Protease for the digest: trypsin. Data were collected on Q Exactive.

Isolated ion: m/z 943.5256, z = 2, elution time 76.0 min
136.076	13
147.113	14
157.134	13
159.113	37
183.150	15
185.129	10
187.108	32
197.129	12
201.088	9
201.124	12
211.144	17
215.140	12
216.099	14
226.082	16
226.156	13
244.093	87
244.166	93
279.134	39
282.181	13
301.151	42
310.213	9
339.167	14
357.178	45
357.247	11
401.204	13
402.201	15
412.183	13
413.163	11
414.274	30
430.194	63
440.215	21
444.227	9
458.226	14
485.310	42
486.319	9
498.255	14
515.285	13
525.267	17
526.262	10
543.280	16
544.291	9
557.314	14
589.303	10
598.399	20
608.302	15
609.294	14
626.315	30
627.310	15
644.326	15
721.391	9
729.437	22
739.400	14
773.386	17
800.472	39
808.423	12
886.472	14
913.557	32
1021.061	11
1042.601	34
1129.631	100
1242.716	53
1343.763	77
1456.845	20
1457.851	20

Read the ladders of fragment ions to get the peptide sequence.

The neutral mass of the precursor (m/z 943.5256, 2+) is 1885.037 Da.

Reading the y ions from the C-terminus, with water plus a proton (19.018) as the start:
y1 147.113: +128.095 = K
y2 244.166: +97.053 = P
y3 357.247: +113.081 = L/I
y4 414.274: +57.027 = G
y5 485.310: +71.036 = A
y6 598.399: +113.089 = L/I
y7 729.437: +131.038 = M
y8 800.472: +71.035 = A
y9 913.557: +113.085 = L/I
y10 1042.601: +129.044 = E
y11 1129.631: +87.030 = S
y12 1242.716: +113.085 = L/I
y13 1343.763: +101.047 = T
y14 1456.845: +113.082 = L/I
Difference between MH+ and the last y ion: 429.20 = an unassigned stretch

b ladder, starting at 1.007 for a proton, read from the N-terminus:
b2 187.108: +186.101 = a gap that fits S + V (order open)
b3 301.151: +114.043 = N
b4 430.194: +129.043 = E
b5 543.280: +113.086 = L/I
b6 644.326: +101.046 = T

That gives <186.101>NELTLSELAMLAGLPK; these steps do not settle the rest. Each L may be isoleucine.

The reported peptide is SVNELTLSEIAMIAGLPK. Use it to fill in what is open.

186.101 = SV (calculated 186.100)
Its calculated mass is 1885.023 Da, and the precursor gives 1885.037.

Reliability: 90%
Fragment assignments: 147.113 -> y1, 157.134 -> internal IA-CO, 159.113 -> a2, 183.150 -> internal LP-CO, 185.129 -> internal IA, 187.108 -> b2, 197.129 -> internal LT-H2O, 201.124 -> internal LS, 211.144 -> internal LP, 215.140 -> internal LT, 216.099 -> internal NE-CO, 226.082 -> internal NE-H2O, 226.156 -> y2-H2O, 244.093 -> internal NE, 244.166 -> y2, 301.151 -> b3, 339.167 -> internal NEL-H2O, 357.178 -> internal NEL, 357.247 -> y3, 401.204 -> internal SEIA, 402.201 -> a4, 412.183 -> b4-H2O, 414.274 -> y4, 430.194 -> b4, 458.226 -> internal NELT, 485.310 -> y5, 486.319 -> y5 13C, 515.285 -> a5, 525.267 -> b5-H2O, 526.262 -> b5-H2O 13C, 543.280 -> b5, 544.291 -> b5 13C, 598.399 -> y6, 626.315 -> b6-H2O, 627.310 -> b6-H2O 13C, 644.326 -> b6, 729.437 -> y7, 739.400 -> b7-H2O, 800.472 -> y8, 913.557 -> y9, 1042.601 -> y10, 1129.631 -> y11, 1242.716 -> y12, 1343.763 -> y13, 1456.845 -> y14, 1457.851 -> y14 13C